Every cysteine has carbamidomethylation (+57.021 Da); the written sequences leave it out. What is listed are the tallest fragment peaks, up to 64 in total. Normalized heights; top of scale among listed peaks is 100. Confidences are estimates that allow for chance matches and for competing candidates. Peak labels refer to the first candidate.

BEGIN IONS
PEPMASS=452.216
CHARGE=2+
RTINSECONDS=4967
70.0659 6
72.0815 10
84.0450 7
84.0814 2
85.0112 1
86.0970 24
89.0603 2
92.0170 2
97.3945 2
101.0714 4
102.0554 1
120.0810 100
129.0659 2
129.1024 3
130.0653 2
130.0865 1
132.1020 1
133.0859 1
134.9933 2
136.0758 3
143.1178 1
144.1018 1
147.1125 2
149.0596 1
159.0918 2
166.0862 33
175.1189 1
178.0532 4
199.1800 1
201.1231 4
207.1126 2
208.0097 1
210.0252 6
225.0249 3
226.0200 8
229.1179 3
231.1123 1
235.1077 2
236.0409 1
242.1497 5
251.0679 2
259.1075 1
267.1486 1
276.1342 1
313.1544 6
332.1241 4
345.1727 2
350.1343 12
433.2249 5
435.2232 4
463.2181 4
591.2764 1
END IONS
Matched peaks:
| m/z | ion |
|---|---|
| 166.0862 | y1+ |
| 313.1544 | y2+ |
| 235.1077 | b2+ |
| 350.1343 | b3+ |
| 463.2181 | b4+ |
| 591.2764 | b5+ |
| 332.1241 | b3-H2O+ |
| 207.1126 | a2+ |
| 435.2232 | a4+ |
| 201.1231 | DL-CO internal |
| 229.1179 | DL internal |
| 242.1497 | LQ internal |
| 276.1342 | QF internal |
| 84.0450 | Imm-Q-NH3 |
| 86.0970 | Imm-L/I |
| 101.0714 | Imm-Q |
| 120.0810 | Imm-F |
First choice: FSDLQFF, probability 0.90
Modified residues: none
Elemental formula: C45H58N8O12
Monoisotopic mass: 902.4174 Da
Explained intensity: 72%
Bond coverage: 5 of 6
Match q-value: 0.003
Source protein: TCTP domain-containing protein (PLOB_00012426, A0ABN8NDP6)
Position in protein: 123-129
Taxon: Porites lobata
Observed mass: 902.417 Da
Specificity: one end was not made by the enzyme
Order not shown by the fragments: F1-S2

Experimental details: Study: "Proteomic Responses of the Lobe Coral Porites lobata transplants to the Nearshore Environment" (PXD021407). Taxon: Porites lobata. Sample details: material: coral fragment; extract: host S9 post-mitochondrial protein fraction, tryptic digest. The digesting enzyme was trypsin. Recorded with HCD fragmentation (instrument: Q Exactive).